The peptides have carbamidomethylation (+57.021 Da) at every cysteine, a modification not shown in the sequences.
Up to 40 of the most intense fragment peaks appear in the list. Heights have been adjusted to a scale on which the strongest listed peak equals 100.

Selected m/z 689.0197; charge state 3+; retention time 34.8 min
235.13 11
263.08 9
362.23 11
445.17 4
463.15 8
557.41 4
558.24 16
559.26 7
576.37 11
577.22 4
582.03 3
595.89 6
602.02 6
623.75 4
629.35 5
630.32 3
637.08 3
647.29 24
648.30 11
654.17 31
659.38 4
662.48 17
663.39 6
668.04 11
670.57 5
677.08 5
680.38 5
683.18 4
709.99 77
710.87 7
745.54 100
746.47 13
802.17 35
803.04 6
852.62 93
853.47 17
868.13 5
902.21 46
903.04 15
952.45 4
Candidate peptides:
  DFVTLAPNRVDFMDISPK | 90%
PTMs: none
Chemical formula: C93H145N23O28S
Theoretical neutral mass: 2064.0350 Da
Precursor error: +1.1 ppm
Bonds covered: 7 of 17
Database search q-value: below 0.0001
Taxon: Eubacterium limosum
Precursor neutral mass: 2064.037 Da
Order taken from the database: D1-F2, P7-V10, D11-I15, S16-K18
Interpreted peaks: 952.45 [y8+] | 709.99 [y12++] | 745.54 [y13++ +A] | 802.17 [y14++ +L] | 852.62 [y15++ +T] | 902.21 [y16++ +V] | 263.08 [b2+ +DF] | 362.23 [b3+ +V] | 463.15 [b4+ +T] | 576.37 [b5+ +L] | 647.29 [b6+ +A] | 557.41 [b10++] | 868.13 [b15++] | 445.17 [b4-H2O+] | 558.24 [b5-H2O+] | 629.35 [b6-H2O+] | 235.13 [a2+] | 577.22 [b5+ M+1] | 648.30 [b6+ M+1]

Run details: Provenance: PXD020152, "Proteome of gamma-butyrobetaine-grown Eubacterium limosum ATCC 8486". The sample analysed here came from Eubacterium limosum. Sample details: strain: ATCC 8486; genome: CP019962.1; material: cells; treatment: gamma-butyrobetaine as growth substrate; dose: 50 mM; medium: defined anaerobic low salt medium. Enzyme used for proteolysis: trypsin. Acquisition was done on Orbitrap Fusion. Expect fragment mass errors of up to 0.5 m/z.